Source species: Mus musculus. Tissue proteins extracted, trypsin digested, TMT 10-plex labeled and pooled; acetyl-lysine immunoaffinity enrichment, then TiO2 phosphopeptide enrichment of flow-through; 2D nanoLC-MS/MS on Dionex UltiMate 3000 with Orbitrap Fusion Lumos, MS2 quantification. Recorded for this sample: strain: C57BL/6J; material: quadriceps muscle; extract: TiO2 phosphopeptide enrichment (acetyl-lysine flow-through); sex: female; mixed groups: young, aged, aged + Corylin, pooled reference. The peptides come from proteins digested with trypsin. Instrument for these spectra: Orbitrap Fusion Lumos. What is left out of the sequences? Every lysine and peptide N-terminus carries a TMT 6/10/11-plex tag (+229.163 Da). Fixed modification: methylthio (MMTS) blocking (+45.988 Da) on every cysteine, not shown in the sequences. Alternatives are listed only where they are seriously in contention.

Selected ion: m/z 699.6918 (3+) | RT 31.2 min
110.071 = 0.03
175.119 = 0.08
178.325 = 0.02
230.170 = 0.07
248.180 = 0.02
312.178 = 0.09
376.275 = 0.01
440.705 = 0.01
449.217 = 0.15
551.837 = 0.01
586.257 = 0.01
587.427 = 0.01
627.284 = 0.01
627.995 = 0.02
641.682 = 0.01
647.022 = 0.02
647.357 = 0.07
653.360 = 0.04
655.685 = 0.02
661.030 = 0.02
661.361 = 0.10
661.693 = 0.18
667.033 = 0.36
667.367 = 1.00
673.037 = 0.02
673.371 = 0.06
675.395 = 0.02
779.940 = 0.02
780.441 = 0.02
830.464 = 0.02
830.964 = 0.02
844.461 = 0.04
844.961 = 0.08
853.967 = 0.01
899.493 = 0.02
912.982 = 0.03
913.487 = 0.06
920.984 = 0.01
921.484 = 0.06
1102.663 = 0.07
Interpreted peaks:
m/z 175.12: y1 +R
m/z 312.18: y2 +H
m/z 627.28: y5 +GEE
m/z 449.22: y7²⁺ +NR
m/z 587.43: b1 +K
m/z 440.71: y7-NH3²⁺
m/z 1102.66: b6-H3PO4
m/z 551.84: b6-H3PO4²⁺
m/z 779.94: b10-H3PO4²⁺
m/z 844.46: b11-H3PO4²⁺
m/z 912.98: b12-H3PO4²⁺
m/z 667.03: precursor-H3PO4³⁺
m/z 110.07: immonium H
m/z 230.17: intact tag
m/z 780.44: b10-H3PO4²⁺ iso1
m/z 844.96: b11-H3PO4²⁺ iso1
m/z 913.49: b12-H3PO4²⁺ iso1
Candidate sequences:
1. KALS(ph)FDNRGEEHR	high
Modifications: phosphorylation on S4 | Calculated monoisotopic mass: 2096.0570 Da | Precursor mass error: -1.6 ppm | From protein: Protein kinase C epsilon type (Prkce, P16054) | Protein's organism: Mus musculus | Precursor neutral mass: 2096.054 Da | Residues whose order the peaks leave open: A2-D6, N7-R8, G9-E11